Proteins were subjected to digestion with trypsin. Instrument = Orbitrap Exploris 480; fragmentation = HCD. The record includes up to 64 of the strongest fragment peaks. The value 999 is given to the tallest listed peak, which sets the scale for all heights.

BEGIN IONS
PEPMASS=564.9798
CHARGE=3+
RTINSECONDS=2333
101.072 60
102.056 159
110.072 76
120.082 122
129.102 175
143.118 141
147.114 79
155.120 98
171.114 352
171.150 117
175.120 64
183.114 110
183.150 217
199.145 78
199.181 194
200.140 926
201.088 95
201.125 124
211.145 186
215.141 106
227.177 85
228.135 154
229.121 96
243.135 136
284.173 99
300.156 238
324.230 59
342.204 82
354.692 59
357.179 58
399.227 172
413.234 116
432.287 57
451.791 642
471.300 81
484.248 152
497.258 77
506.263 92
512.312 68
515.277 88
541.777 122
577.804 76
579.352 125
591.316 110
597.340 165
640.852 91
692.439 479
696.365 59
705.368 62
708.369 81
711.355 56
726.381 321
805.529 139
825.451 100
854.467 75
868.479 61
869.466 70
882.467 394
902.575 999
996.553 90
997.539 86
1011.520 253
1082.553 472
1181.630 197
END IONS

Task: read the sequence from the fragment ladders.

Precursor (3+) at m/z 564.9798: neutral mass 1691.918 Da.

For the y series, read from the C-terminus and start from water plus a proton (19.018):
y1 147.114: +128.096 = K
y2 284.173: +137.059 = H
y4 484.248: +200.075 = perhaps A + E, or C + P (order unknown)
y5 597.340: +113.092 = L/I
y6 726.381: +129.041 = E
y7 825.451: +99.070 = V
y8 882.467: +57.016 = G
y9 1011.520: +129.053 = E
y10 1082.553: +71.033 = A
y11 1181.630: +99.077 = V
From the last y ion to the intact peptide (MH+): 511.29 = a gap that this step does not resolve

Reading the b ions from the N-terminus, with a proton (1.007) as the start:
b2 171.114: +170.107 = perhaps A + V, or G + L/I (order unknown)
b4 413.234: +242.120 = perhaps E + L/I, or K + N, or N + Q (order unknown)
b5 512.312: +99.078 = V
b(n) 868.479: +356.167 = a gap that this step does not resolve

What the steps support is <gap 170.107><gap 242.120>VVAEGVEL<gap 200.075>HK; they leave the rest open. L is written for L/I.

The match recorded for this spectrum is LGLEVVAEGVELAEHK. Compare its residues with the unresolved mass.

170.107 Da is LG, whose residues add up to 170.106.
242.120 Da is LE, whose residues add up to 242.127.
200.075 Da is AE, whose residues add up to 200.080.
Calculated mass 1691.909 Da; observed 1691.918 Da.

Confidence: 0.99
Fragment matches: y(1)+ 147.114 | y(2)+ 284.173 | y(4)+ 484.248 | y(5)+ 597.340 | y(6)+ 726.381 | y(7)+ 825.451 | y(8)+ 882.467 | y(9)+ 1011.520 | y(9)++ 506.263 | y(10)+ 1082.553 | y(10)++ 541.777 | y(11)+ 1181.630 | y(11)++ 591.316 | y(12)++ 640.852 | y(13)++ 705.368 | b(2)+ 171.114 | b(4)+ 413.234 | b(5)+ 512.312 | b(9)+ 868.479 | y(1)-H2O+ 129.102 | y(6)-H2O+ 708.369 | y(6)-H2O++ 354.692 | y(9)-H2O++ 497.258 | y(13)-H2O++ 696.365 | a(2)+ 143.118 | internal GLE 300.156 | internal LEV 342.204 | internal VAEG 357.179 | internal GLEV 399.227 | imm(E) 102.056 | imm(H) 110.072
Likely also present: NIPIIFLTAK (2+), giving b(2)+ 228.135 | y(4)+ 432.287 | y(5)+ 579.352 | y(6)+ 692.439 | y(8)+ 902.575